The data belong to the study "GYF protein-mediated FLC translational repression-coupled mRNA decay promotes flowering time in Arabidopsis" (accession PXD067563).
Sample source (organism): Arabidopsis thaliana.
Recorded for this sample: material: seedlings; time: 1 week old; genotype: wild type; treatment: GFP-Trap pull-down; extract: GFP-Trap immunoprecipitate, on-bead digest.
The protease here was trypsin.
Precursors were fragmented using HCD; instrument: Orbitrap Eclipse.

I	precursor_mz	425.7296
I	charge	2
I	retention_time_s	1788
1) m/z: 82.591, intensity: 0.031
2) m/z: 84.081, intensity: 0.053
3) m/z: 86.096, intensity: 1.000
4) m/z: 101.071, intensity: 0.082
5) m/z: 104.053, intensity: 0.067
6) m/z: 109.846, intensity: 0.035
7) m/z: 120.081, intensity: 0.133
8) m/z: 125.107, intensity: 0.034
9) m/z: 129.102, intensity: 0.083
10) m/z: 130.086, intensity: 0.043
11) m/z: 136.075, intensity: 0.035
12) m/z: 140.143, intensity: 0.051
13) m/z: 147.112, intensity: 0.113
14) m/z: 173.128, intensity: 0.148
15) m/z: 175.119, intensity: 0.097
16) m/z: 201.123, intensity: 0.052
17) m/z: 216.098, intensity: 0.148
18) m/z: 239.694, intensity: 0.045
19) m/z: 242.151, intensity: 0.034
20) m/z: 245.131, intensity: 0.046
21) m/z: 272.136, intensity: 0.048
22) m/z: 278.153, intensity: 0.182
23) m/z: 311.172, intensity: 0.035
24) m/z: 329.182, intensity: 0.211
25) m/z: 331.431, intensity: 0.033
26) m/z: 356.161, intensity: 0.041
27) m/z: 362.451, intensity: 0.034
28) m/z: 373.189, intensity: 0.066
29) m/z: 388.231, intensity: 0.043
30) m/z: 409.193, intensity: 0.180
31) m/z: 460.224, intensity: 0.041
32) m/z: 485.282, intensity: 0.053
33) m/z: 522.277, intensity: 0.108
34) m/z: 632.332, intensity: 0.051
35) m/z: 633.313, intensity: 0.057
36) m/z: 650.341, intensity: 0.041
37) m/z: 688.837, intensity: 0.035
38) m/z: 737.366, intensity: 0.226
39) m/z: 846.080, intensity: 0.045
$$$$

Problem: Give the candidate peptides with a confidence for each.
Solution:
* LSQLMMK: 99%

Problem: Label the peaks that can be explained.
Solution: 84.081 is imm. K-NH3, 86.096 is imm. L/I, 101.071 is imm. Q, 104.053 is imm. M, 129.102 is y1-H2O, 130.086 is y1-NH3, 147.112 is y1, 173.128 is a2, 201.123 is b2, 216.098 is int SQ, 242.151 is int QL, 245.131 is int LM, 278.153 is y2, 311.172 is b3-H2O, 329.182 is b3, 373.189 is int QLM, 409.193 is y3, 460.224 is int SQLM, 522.277 is y4, 633.313 is y5-NH3, 650.341 is y5, 737.366 is y6

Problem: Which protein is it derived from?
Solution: Chalcone--flavanone isomerase 1 (CHI1, P41088), residues 220 to 226 (not unique: other genes encoding it, 2).

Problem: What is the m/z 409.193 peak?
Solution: m/z 409.193: y3, the last 3 residues (MMK), charge 1+.

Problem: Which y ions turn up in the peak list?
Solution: y1, y2, y3, y4, y5 and y6.